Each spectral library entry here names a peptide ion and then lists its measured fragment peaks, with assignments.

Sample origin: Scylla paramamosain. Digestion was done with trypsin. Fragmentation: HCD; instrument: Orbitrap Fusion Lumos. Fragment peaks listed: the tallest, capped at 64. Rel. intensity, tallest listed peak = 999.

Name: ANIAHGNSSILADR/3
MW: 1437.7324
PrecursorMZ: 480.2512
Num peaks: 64
110.0714 283 H immonium
116.0708 33
129.1023 37
136.0758 35
141.0659 109
157.1336 44 int. IA-CO
158.0561 31
158.0925 118 a2
169.0608 106 b2-NH3
173.1285 59
175.1190 607 y1
181.1085 46 int. AH-CO
185.1285 33 int. IA
186.0874 204 b2
192.0767 43
195.0877 75 int. HG
199.1805 39
200.1394 56 int. NI-CO
209.1034 129 int. AH
228.1344 34 int. NI
254.1500 39
266.1249 34 int. AHG
273.1195 148 y2-NH3
290.1461 99 y2
299.1717 69 b3
303.2140 29
309.1310 57 int. HGN
322.1875 54 int. IAH
344.1567 111 y3-NH3
361.1831 561 y3
378.1519 33
380.1680 40 int. AHGN
447.1740 53
449.1895 31
457.2404 70 y4-NH3
462.2455 32
465.1842 47
474.2670 999 y4
490.2409 35 b5-NH3
493.2517 40
507.2674 95 b5
518.2103 40
535.2728 79 y10^2+
553.2728 49
562.2734 31 y11-NH3^2+
564.2889 58 b6
587.3512 282 y5
633.3109 34
661.3051 46 b7-NH3
674.3831 84 y6
678.3320 82 b7
730.3262 31
747.3535 67 b8-H2O
761.4152 65 y7
765.3639 60 b8
799.3481 41
816.3743 121
817.3619 64
834.3852 140 b9-H2O
852.3961 54 b9
875.4581 76 y8
915.4548 34 y9-NH3
932.4799 313 y9
1069.5389 46 y10
Estimated confidence: 99%